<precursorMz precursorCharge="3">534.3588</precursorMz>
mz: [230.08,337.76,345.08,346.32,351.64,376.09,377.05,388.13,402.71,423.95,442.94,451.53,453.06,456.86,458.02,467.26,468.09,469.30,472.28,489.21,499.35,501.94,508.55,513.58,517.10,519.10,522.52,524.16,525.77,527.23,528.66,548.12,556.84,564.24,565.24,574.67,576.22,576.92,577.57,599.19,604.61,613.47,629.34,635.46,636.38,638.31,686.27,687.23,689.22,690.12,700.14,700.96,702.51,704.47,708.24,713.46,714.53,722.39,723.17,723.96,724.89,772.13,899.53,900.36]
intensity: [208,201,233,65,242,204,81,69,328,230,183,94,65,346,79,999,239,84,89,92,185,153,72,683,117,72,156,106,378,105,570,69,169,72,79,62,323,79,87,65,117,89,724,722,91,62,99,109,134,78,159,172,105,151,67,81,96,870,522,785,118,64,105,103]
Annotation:
376.09  y1
489.21  y2
576.22  y3
689.22  y4
899.53  y6
629.34  y7²⁺
702.51  b2
351.64  b2²⁺
456.86  b4²⁺
513.58  b5²⁺
556.84  b6²⁺
613.47  b7²⁺
472.28  y2-NH3
345.08  b1 or y4²⁺
690.12  y4+i
Sequences that fit:
1. (+229.16)-DK(+229.16)PLLSLK(+229.16) (prob. 0.98)
Modified residues: a TMT 6/10/11-plex tag on the N-terminus, a TMT 6/10/11-plex tag on K2 and a TMT 6/10/11-plex tag on K8; Calculated monoisotopic mass: 1600.0532 Da; Share of listed intensity explained: 27%; Backbone bonds with an ion: 6 of 7; Protein: F-box/LRR-repeat protein 4 (Fbxl4, Q8BH70); Location: 230-237; Measured neutral mass: 1600.055 Da; Residues the ladder does not order: P3-L4

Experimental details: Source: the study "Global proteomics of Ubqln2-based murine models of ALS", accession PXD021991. Species in the dataset: Homo sapiens and Mus musculus. Sample conditions: material: hippocampus; tmt channels: Ubqln2 knockout and wild type littermates mixed; method: TMT10-plex SPS-MS3, Orbitrap Fusion; fraction: 7. Digestion of the proteins employed trypsin. Note that fragmentation was by CID. Fragment m/z values are accurate only to about 0.5.